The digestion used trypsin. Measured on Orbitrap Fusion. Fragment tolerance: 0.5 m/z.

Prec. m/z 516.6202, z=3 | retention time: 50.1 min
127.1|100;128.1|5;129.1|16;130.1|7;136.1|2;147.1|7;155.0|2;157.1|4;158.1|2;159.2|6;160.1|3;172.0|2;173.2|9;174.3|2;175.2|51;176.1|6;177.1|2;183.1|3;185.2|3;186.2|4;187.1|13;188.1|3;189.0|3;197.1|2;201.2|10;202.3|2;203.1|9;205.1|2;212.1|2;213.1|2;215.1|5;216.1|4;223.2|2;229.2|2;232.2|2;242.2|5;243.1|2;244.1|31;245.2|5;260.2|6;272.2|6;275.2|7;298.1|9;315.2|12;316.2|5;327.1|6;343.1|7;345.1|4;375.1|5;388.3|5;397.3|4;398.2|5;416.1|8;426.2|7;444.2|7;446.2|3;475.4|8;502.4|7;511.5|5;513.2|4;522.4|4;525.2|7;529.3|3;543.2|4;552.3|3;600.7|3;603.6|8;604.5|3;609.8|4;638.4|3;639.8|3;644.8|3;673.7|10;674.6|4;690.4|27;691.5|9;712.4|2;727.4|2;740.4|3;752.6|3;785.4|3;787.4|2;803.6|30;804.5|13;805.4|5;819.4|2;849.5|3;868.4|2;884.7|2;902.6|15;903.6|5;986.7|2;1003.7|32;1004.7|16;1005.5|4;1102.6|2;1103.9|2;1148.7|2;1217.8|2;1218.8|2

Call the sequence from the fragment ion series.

The precursor sits at m/z 516.6202 with charge 3+, so the neutral mass is 1546.839 Da.

y-ion ladder, read starting at the C-terminus, from H2O plus a proton (19.018):
y1 147.1: +128.1 = K/Q
y2 275.2: +128.1 = K/Q
y3 388.3: +113.1 = L/I
y4 475.4: +87.1 = S
y5 603.6: +128.2 = K/Q
y6 690.4: +86.8 = S
y7 803.6: +113.2 = L/I
y8 902.6: +99.0 = V
y9 1003.7: +101.1 = T
y11 1217.8: +214.1 = a gap that fits D + V, or L/I + T (order open)
Between the last y ion and the whole peptide (MH+): 330.0 = a gap (residues unknown)

b series (read from the N-terminus; start 1.007, a proton):
b2 203.1: +202.1 = a gap that fits A + M, or D + S, or T + T (order open)
b3 260.2: +57.1 = G
b? 446.2: +186.0 = a gap that fits W, or A + D, or E + G, or S + V (order open)

Across the two ladders, b 260.2 to the complement of y 1217.8: 70.9 = A
Across the two ladders, b 446.2 to the complement of y 1217.8: 115.1 = D
Across the two ladders, b 446.2 to the complement of y 1003.7: 99.0 = V

These singly charged ions give only part of the sequence: (202.1 Da)GADVTVLS(K/Q)SL(K/Q)(K/Q). L stands for leucine or isoleucine, which have the same mass.

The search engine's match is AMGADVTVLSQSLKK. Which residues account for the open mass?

202.1: AM, 202.078 by calculation
Total: 1546.839 Da calculated, 1546.839 Da from the precursor.

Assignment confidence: 99%
Peak labels: 147.1 y1 +K; 275.2 y2 +K; 388.3 y3 +L; 475.4 y4 +S; 603.6 y5 +Q; 690.4 y6 +S; 803.6 y7 +L; 902.6 y8 +V; 1003.7 y9 +T; 502.4 y9++; 1217.8 y11 +DV; 673.7 y13++ +GA; 203.1 b2 +AM; 260.2 b3 +G; 446.2 b5 +AD; 129.1 y1-H2O; 175.2 a2; 604.5 y5 isotope; 691.5 y6 isotope; 804.5 y7 isotope; 903.6 y8 isotope; 1004.7 y9 isotope; 1218.8 y11 isotope